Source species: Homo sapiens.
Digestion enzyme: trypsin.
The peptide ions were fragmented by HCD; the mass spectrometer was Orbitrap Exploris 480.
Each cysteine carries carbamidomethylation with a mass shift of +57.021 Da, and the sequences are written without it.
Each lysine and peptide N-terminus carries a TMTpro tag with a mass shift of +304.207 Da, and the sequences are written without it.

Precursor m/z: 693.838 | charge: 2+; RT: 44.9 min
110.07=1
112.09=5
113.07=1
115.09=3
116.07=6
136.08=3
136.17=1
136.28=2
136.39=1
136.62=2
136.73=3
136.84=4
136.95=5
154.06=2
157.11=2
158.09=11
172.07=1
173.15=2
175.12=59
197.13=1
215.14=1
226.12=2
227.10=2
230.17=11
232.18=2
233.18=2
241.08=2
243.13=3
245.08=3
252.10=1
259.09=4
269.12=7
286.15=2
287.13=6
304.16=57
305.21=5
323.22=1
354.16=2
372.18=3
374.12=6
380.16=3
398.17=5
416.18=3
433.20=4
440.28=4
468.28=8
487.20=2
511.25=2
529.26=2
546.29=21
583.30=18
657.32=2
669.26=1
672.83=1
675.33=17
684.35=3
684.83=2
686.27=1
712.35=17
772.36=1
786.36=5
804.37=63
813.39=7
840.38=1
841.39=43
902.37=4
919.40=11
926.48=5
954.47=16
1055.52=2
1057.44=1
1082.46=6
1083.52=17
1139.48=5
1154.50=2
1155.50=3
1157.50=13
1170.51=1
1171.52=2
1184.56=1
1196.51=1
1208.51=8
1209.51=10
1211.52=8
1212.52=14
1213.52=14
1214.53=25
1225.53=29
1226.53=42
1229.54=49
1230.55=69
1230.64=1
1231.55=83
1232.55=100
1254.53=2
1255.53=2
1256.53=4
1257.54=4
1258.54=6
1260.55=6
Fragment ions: [(804.37, "y6"), (175.12, "y1"), (304.16, "y2"), (841.39, "b4"), (546.29, "y4"), (583.30, "b2"), (712.35, "b3"), (1083.52, "b6"), (675.33, "y5"), (954.47, "b5"), (919.40, "y7"), (158.09, "y1-17"), (468.28, "b1"), (813.39, "a4"), (287.13, "y2-17"), (374.12, "internal-DEE"), (786.36, "y6-18"), (112.09, "R-17 immonium"), (305.21, "cleaved tag"), (926.48, "a5"), (440.28, "a1"), (433.20, "y3"), (902.37, "y7-17"), (416.18, "y3-17"), (136.08, "Y immonium"), (684.35, "a3"), (372.18, "internal-EEL"), (529.26, "y4-17"), (1055.52, "a6"), (657.32, "y5-18"), (684.83, "p-18^2"), (354.16, "internal-EEL-18"), (157.11, "y1-18"), (487.20, "internal-DEEL"), (286.15, "y2-18")]
Ranked matches: {"YDEELEER": "almost certain"}
Theoretical neutral mass: 1385.6635 Da
Matched intensity: 42%
Bond coverage: 7 of 7
From protein: Transgelin (TAGLN, Q01995)
Species: Homo sapiens
Order not shown by the fragments: none